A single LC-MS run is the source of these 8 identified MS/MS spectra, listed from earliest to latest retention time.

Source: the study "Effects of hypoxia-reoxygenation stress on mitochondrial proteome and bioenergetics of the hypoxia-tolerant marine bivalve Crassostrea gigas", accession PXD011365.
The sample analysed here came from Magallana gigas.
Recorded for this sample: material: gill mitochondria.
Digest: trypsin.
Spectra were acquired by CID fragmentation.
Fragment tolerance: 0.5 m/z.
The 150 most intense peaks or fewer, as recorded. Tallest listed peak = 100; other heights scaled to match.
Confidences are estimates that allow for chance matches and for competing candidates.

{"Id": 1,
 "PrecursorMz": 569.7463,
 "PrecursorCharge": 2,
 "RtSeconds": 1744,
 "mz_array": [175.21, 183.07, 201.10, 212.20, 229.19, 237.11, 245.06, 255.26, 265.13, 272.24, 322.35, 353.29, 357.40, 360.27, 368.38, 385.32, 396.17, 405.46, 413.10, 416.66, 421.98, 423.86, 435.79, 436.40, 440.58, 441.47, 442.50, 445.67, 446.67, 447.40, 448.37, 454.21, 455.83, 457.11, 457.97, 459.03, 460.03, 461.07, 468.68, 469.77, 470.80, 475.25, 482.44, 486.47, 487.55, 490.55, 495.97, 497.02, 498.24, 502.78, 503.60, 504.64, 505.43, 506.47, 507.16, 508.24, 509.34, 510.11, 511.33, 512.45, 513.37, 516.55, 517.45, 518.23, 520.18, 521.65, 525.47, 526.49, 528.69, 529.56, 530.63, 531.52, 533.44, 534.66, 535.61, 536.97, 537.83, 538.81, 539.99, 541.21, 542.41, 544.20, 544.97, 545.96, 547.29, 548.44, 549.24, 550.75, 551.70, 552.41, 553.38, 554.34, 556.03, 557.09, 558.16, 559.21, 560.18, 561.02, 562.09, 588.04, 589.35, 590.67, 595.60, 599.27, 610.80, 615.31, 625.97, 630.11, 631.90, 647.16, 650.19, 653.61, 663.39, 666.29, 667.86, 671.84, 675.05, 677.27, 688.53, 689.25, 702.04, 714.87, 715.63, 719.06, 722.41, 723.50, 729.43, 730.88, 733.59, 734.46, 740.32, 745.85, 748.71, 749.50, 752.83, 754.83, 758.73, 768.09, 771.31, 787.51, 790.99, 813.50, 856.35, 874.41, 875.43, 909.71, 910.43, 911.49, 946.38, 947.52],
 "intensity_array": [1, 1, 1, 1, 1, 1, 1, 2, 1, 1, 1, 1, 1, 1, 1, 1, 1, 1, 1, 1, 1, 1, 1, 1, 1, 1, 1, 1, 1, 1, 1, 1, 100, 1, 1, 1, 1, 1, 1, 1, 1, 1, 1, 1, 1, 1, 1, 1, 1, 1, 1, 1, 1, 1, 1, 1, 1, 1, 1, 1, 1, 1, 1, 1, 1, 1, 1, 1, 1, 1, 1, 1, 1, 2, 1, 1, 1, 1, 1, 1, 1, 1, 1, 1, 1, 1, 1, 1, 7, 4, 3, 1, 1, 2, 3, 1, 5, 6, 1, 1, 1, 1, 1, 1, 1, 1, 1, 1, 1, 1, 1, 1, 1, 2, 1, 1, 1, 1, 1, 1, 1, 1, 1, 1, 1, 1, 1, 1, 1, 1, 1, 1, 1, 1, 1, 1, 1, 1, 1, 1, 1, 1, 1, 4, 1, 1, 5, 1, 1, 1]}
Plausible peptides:
* EVPM[+15.9949]DDNFR (strong)
Bond coverage: 1 of 8 | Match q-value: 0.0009 | Order taken from the database: E1-V2, P3-R9
Annotated peaks:
910.43 → y7
455.83 → y7 2+
560.18 → a5
561.02 → prec-H2O 2+
911.49 → y7 13C

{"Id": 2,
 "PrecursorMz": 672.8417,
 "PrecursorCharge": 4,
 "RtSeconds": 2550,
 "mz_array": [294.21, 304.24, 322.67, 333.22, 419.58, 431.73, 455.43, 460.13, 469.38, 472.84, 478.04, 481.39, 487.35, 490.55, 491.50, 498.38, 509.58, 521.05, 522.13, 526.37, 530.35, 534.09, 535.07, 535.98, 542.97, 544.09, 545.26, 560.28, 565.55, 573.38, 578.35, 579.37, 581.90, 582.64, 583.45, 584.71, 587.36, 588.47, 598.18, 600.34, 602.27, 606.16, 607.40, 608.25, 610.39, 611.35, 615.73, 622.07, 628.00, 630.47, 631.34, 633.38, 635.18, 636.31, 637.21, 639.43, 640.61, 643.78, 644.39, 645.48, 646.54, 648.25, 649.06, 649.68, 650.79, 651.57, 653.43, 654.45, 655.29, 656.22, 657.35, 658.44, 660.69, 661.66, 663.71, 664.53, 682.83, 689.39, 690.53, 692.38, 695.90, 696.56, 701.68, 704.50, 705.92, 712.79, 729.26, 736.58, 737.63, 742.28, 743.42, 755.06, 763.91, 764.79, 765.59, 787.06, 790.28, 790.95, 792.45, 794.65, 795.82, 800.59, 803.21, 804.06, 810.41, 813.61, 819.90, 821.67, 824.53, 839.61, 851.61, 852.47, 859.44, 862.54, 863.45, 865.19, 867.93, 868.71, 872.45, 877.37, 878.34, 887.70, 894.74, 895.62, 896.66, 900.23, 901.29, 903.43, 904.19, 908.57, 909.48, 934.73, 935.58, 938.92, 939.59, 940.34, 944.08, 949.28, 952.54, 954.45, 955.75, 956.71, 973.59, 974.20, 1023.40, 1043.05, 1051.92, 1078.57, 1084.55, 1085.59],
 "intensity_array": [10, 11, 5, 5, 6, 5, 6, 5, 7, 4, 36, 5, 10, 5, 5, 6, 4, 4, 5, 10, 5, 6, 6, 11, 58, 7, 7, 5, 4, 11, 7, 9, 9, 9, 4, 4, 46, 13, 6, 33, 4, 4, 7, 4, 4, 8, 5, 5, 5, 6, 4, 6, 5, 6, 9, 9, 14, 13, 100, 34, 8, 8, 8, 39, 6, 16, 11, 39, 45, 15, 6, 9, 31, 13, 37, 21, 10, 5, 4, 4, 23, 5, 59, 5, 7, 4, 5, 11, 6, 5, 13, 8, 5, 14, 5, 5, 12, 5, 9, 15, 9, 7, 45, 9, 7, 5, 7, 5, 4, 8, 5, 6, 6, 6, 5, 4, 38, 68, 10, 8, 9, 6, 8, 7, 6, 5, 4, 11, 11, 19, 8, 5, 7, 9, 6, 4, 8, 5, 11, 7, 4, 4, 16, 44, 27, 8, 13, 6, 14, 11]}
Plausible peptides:
* KIHNLADYEPNKPVDPNVGPADER (very strong)
Bond coverage: 7 of 23 | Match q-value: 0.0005 | Order taken from the database: K1-D7, Y8-E9, P10-D15, P16-N17, P20-D22, E23-R24
Annotated peaks:
304.24 → y2 +ER
587.36 → y5 +PAD
644.39 → y6 +G
743.42 → y7 +V
954.45 → y9 +PN
803.21 → y15 2+
792.45 → b7
1084.55 → b9 +YE
542.97 → b9 2+
973.59 → b17 2+
649.68 → b17 3+
1023.40 → b18 2+ +V
1051.92 → b19 2+ +G
701.68 → b19 3+
478.04 → y9 2+ or b8 2+
588.47 → y5 13C
645.48 → y6 13C
1085.59 → b9 13C

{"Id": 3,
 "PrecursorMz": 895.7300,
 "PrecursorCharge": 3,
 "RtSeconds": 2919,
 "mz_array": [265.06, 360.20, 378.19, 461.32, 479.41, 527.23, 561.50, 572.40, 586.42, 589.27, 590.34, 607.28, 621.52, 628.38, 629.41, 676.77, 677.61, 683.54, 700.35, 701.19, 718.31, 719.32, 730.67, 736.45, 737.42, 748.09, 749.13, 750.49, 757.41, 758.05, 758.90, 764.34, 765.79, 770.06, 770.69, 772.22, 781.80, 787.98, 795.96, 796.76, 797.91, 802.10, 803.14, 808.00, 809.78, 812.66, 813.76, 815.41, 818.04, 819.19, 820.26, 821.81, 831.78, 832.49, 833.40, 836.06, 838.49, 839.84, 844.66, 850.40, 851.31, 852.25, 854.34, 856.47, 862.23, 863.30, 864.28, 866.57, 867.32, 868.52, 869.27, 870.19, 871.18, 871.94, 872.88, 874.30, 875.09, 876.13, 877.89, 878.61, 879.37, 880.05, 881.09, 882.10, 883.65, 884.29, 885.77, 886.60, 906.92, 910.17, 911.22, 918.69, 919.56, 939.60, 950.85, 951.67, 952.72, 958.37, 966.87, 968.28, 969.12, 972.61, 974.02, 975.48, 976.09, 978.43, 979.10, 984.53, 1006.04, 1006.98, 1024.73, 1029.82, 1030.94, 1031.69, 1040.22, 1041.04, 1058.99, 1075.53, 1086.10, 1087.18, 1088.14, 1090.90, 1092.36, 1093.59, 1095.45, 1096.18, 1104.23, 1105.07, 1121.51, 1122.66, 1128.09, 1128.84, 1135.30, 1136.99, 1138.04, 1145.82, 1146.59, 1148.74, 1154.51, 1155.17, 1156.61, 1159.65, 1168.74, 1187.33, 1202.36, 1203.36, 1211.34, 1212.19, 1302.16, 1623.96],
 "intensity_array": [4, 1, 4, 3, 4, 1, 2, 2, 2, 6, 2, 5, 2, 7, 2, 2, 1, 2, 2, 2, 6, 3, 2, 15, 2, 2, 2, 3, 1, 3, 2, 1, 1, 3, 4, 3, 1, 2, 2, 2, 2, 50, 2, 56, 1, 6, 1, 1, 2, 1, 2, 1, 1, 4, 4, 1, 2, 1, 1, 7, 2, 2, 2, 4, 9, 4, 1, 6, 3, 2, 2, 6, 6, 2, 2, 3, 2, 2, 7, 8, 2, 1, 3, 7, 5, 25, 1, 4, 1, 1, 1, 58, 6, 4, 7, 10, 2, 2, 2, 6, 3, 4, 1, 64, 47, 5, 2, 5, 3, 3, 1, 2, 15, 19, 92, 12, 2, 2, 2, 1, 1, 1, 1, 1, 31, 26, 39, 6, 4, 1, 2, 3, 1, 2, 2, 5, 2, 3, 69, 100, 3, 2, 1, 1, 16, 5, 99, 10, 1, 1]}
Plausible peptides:
* TYLTQENPDEEEDEEIEQMKSK (very strong)
Bond coverage: 10 of 21 | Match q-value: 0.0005 | Order taken from the database: P8-E11, E12-D13, E14-I16, E17-K22
Annotated peaks:
750.49 → y6
1121.51 → y9 +EEI
683.54 → y11 2+ +ED
918.69 → y15 2+
975.48 → y16 2+ +N
1040.22 → y17 2+ +E
1104.23 → y18 2+ +Q
1154.51 → y19 2+ +T
1211.34 → y20 2+ +L
808.00 → y20 3+
862.23 → y21 3+ +Y
265.06 → b2 +TY
378.19 → b3 +L
479.41 → b4 +T
607.28 → b5 +Q
736.45 → b6 +E
850.40 → b7 +N
1030.94 → y17-H2O 2+
461.32 → b4-H2O
589.27 → b5-H2O
718.31 → b6-H2O
1202.36 → y20-H2O 2+ or y20-NH3 2+
737.42 → b6 13C
851.31 → b7 13C
1122.66 → y9 13C

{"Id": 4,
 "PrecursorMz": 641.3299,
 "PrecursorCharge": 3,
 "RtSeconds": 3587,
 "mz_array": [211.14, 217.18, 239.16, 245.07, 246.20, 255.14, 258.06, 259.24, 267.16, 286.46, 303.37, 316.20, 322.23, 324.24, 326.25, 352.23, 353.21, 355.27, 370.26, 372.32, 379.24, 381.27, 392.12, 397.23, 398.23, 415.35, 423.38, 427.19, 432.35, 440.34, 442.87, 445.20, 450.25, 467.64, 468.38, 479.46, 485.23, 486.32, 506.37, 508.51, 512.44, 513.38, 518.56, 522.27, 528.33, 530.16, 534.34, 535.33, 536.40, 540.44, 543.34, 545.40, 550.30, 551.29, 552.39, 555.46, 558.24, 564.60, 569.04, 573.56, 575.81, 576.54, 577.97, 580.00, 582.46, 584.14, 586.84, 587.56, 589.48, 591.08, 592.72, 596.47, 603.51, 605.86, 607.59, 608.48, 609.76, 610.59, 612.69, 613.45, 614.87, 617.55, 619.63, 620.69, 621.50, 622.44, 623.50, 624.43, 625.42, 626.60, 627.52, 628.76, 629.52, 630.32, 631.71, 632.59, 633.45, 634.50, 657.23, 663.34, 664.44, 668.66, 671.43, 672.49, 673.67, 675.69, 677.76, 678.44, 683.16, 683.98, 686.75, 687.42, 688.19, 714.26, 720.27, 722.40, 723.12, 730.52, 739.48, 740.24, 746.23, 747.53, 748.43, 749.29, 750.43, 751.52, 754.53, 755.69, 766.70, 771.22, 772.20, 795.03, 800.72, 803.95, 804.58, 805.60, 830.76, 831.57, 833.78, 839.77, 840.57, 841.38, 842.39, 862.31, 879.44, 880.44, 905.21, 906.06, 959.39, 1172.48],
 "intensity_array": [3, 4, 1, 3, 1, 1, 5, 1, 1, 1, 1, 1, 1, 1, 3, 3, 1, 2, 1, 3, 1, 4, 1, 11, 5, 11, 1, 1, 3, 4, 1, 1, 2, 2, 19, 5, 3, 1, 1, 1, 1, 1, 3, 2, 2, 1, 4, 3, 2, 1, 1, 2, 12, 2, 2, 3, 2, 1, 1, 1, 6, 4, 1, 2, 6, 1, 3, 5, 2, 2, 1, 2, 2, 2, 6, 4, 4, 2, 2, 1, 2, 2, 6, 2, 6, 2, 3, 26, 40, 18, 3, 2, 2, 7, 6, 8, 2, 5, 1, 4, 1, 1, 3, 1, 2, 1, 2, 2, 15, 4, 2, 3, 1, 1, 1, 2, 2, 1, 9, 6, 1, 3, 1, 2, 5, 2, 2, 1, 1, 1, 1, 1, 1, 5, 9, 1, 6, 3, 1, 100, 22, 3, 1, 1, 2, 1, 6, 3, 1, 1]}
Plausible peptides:
* LMAELLTDRESIASNMK (very strong)
Bond coverage: 10 of 16 | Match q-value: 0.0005 | Order taken from the database: L1-M2, D8-R9, A13-K17
Annotated peaks:
550.30 → y5
663.34 → y6 +I
750.43 → y7 +S
440.34 → y8 2+ +E
575.81 → y10 2+ +DR
683.16 → y12 2+ +LT
739.48 → y13 2+ +L
803.95 → y14 2+ +E
839.77 → y15 2+ +A
245.07 → b2 +LM
558.24 → b5 +AEL
671.43 → b6 +L
522.27 → b9 2+ +TDR
586.84 → b10 2+ +E
630.32 → b11 2+ +S
217.18 → a2
551.29 → y5 13C
664.44 → y6 13C
672.49 → b6 13C
751.52 → y7 13C

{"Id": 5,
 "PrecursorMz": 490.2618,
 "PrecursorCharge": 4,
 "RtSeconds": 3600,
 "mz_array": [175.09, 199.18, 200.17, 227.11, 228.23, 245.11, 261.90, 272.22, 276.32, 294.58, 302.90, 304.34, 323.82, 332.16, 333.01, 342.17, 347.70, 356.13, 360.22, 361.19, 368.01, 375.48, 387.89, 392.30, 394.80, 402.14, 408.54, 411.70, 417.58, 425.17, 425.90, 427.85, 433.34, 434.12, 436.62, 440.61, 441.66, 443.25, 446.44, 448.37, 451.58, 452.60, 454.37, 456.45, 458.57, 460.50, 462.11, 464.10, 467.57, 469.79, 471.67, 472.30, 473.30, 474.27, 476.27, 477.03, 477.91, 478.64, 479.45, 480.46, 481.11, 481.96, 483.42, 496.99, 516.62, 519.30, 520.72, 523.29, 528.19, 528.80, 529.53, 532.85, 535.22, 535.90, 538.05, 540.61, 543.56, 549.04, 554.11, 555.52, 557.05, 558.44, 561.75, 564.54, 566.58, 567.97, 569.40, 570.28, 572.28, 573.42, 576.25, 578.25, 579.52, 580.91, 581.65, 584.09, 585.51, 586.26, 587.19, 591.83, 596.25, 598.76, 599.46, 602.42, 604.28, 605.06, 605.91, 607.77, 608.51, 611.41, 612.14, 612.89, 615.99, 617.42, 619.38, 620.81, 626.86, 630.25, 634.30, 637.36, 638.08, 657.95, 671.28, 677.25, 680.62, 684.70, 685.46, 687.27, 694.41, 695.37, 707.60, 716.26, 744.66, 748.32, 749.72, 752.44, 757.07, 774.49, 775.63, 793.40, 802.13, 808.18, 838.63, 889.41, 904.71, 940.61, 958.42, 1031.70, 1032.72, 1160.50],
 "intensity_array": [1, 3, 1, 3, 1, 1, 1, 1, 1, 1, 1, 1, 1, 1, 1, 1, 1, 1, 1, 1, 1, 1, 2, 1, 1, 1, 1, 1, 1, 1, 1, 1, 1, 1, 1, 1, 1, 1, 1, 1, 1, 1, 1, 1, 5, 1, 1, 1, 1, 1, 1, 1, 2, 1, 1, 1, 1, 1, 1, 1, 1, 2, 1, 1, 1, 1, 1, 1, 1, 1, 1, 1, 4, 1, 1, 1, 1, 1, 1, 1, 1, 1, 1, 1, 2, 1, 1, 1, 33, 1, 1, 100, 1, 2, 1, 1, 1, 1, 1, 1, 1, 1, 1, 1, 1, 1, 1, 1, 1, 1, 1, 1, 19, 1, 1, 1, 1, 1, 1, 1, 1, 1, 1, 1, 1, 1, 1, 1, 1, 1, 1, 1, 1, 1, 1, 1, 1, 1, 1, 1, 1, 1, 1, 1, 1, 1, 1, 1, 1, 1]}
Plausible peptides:
* LLEDDVIEKEGEKWVR (very strong)
Bond coverage: 4 of 15 | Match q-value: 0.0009 | Order taken from the database: V6-R16
Annotated peaks:
458.57 → y11 3+
535.22 → y13 3+ +DD
578.25 → y14 3+ +E
615.99 → y15 3+ +L
227.11 → b2 +LL
199.18 → a2

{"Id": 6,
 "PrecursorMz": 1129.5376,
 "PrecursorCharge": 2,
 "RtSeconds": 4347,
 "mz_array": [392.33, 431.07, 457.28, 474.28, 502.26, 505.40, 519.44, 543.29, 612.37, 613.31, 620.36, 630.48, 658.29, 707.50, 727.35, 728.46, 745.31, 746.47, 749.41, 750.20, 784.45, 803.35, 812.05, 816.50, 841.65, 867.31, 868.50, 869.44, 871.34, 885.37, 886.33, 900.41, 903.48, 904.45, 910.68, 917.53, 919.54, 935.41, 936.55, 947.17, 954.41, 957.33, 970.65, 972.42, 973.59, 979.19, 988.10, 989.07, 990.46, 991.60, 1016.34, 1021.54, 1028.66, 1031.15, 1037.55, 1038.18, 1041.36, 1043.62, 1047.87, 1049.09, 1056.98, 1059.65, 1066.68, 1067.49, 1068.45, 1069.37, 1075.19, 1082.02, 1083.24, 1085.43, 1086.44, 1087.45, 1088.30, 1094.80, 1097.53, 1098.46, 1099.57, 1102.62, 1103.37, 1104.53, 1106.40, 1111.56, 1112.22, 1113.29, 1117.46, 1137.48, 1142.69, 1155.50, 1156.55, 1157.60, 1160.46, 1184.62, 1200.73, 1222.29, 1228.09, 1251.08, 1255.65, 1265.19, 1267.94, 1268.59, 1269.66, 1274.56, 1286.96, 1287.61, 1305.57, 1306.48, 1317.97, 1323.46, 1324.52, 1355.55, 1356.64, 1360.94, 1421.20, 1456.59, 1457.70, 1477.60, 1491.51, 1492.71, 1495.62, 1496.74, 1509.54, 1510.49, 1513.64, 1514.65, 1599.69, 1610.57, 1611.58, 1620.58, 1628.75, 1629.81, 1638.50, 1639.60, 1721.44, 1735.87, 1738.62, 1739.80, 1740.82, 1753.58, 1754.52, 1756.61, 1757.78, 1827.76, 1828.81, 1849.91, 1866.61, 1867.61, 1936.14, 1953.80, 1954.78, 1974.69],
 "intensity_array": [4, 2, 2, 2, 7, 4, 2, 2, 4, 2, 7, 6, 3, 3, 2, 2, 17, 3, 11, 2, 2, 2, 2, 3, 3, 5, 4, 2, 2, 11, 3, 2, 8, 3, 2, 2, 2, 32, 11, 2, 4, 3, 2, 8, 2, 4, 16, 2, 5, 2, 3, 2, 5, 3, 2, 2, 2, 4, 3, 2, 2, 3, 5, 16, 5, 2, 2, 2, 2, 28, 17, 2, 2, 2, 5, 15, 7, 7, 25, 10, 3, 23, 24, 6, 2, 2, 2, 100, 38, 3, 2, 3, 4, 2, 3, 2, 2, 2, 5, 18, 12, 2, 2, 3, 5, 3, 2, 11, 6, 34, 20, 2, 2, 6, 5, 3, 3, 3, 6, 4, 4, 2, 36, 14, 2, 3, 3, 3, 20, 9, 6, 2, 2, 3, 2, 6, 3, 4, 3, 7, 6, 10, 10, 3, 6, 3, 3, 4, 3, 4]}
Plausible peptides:
* SPVFAQDGTSIGYWEDLSGTK (very strong)
Bond coverage: 15 of 20 | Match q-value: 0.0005 | Order taken from the database: S1-V3, L17-S18, G19-K21
Annotated peaks:
505.40 → y5
620.36 → y6 +D
749.41 → y7 +E
935.41 → y8 +W
1098.46 → y9 +Y
1155.50 → y10 +G
1268.59 → y11 +I
1355.55 → y12 +S
1456.59 → y13 +T
1513.64 → y14 +G
1628.75 → y15 +D
1827.76 → y17 +AQ
988.10 → y18 2+ +F
502.26 → b5
745.31 → b7 +QD
903.48 → b9 +GT
990.46 → b10 +S
1103.37 → b11 +I
1160.46 → b12 +G
1323.46 → b13 +Y
1953.80 → b18
1137.48 → y10-H2O
1495.62 → y14-H2O
1739.80 → y16-NH3
612.37 → b6-H2O
885.37 → b9-H2O
972.42 → b10-H2O
1085.43 → b11-H2O
1305.57 → b13-H2O
474.28 → a5
746.47 → b7 13C
904.45 → b9 13C
936.55 → y8 13C
973.59 → b10-H2O 13C
991.60 → b10 13C
1099.57 → y9 13C
1104.53 → b11 13C
1156.55 → y10 13C
1269.66 → y11 13C
1324.52 → b13 13C
1356.64 → y12 13C
1457.70 → y13 13C
1514.65 → y14 13C
1629.81 → y15 13C
1740.82 → y16-NH3 13C
1828.81 → y17 13C
1954.78 → b18 13C

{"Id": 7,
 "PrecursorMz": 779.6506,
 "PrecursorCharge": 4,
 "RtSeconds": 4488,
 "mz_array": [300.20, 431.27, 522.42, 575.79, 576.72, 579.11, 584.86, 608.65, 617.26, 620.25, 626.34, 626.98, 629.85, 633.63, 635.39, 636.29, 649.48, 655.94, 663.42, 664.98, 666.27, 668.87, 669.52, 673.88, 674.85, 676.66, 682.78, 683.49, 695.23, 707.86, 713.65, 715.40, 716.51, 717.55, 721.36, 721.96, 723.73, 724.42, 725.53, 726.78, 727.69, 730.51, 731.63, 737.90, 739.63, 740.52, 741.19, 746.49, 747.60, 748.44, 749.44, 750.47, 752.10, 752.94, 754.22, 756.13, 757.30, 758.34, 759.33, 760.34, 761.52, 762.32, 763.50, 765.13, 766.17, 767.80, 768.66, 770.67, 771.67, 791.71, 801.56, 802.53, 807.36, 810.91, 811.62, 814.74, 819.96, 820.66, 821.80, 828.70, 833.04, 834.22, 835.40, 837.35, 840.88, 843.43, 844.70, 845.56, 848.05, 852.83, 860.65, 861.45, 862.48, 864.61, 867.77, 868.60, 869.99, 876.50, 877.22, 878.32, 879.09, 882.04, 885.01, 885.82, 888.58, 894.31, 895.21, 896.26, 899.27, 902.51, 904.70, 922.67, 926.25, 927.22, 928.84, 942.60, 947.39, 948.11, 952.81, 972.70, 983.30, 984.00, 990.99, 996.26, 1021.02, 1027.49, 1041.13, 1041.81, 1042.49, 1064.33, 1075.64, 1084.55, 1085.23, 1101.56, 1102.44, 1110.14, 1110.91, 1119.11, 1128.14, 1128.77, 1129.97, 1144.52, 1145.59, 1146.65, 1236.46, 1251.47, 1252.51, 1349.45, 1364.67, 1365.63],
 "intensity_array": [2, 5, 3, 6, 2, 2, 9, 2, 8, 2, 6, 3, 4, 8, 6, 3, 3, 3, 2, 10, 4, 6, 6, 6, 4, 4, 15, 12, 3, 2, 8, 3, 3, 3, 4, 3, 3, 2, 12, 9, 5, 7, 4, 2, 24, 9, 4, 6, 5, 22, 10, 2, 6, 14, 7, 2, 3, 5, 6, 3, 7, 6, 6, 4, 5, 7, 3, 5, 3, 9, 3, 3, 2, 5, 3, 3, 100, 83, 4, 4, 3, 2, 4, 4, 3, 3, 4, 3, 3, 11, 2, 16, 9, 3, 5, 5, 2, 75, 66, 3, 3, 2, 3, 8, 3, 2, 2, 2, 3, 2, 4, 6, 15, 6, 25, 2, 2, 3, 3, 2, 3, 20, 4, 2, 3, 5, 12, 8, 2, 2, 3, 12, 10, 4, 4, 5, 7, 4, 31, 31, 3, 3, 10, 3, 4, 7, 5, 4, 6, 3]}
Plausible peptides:
* IKDYDIISSDDVIGETTIDLENRYLSK (very strong)
Bond coverage: 11 of 26 | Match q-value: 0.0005 | Order taken from the database: I1-D5, T16-K27
Annotated peaks:
726.78 → y12 2+
791.71 → y13 2+ +E
819.96 → y14 2+ +G
876.50 → y15 2+ +I
584.86 → y15 3+
926.25 → y16 2+ +V
984.00 → y17 2+ +D
1041.13 → y18 2+ +D
1084.55 → y19 2+ +S
1128.14 → y20 2+ +S
635.39 → b5
748.44 → b6 +I
861.45 → b7 +I
1364.67 → b12
682.78 → b12 2+
739.63 → b13 2+ +I
617.26 → b5-H2O
636.29 → b5 13C
749.44 → b6 13C
862.48 → b7 13C
1365.63 → b12 13C

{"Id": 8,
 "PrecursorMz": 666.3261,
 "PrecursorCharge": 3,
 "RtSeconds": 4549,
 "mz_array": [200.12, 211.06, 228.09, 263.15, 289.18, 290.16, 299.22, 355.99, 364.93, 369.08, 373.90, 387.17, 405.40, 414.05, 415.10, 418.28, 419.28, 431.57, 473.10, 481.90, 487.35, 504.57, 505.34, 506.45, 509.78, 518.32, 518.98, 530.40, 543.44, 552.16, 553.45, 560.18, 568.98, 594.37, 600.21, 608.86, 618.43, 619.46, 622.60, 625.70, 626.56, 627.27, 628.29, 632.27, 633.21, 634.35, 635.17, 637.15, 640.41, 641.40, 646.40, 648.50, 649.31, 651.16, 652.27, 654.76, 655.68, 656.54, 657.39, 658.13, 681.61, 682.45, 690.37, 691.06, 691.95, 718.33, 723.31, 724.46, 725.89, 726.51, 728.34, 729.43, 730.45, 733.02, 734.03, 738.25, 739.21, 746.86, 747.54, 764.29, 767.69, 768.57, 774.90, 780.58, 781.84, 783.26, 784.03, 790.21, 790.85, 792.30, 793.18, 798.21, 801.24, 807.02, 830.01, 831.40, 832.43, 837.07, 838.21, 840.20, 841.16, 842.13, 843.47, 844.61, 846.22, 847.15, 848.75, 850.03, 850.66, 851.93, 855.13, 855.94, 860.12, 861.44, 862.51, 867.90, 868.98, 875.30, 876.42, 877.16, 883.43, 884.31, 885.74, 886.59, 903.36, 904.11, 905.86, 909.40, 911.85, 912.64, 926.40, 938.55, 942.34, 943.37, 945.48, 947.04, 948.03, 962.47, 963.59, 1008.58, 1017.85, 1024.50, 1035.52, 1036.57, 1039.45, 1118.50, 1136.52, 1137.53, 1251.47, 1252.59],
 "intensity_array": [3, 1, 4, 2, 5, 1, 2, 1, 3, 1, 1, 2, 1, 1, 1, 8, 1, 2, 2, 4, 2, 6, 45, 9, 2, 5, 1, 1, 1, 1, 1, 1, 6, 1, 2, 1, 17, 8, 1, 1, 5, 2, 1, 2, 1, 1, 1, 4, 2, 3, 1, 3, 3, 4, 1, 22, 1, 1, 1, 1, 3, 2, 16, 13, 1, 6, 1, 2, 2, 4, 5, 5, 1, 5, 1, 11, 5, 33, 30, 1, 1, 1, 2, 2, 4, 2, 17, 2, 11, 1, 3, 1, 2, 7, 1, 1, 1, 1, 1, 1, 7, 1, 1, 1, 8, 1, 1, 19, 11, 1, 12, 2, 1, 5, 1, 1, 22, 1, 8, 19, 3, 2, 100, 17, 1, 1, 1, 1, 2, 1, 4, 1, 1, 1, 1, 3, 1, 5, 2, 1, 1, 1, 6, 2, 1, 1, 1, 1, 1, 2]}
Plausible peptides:
* NLADEIHELTDQLSEGGR (very strong)
Bond coverage: 9 of 17 | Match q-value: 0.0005 | Order taken from the database: N1-L2, D4-L9, G16-R18
Annotated peaks:
289.18 → y3 +GGR
418.28 → y4 +E
505.34 → y5 +S
618.43 → y6 +L
861.44 → y8 +DQ
962.47 → y9 +T
481.90 → y9 2+
850.03 → y15 2+
885.74 → y16 2+ +A
228.09 → b2 +NL
299.22 → b3 +A
1035.52 → b9
518.32 → b9 2+
568.98 → b10 2+ +T
626.56 → b11 2+ +D
690.37 → b12 2+ +Q
746.86 → b13 2+ +L
790.85 → b14 2+ +S
855.13 → b15 2+ +E
487.35 → y5-H2O
729.43 → y7-NH3
419.28 → y4 13C
506.45 → y5 13C
619.46 → y6 13C
730.45 → y7-NH3 13C
862.51 → y8 13C
963.59 → y9 13C
1036.57 → b9 13C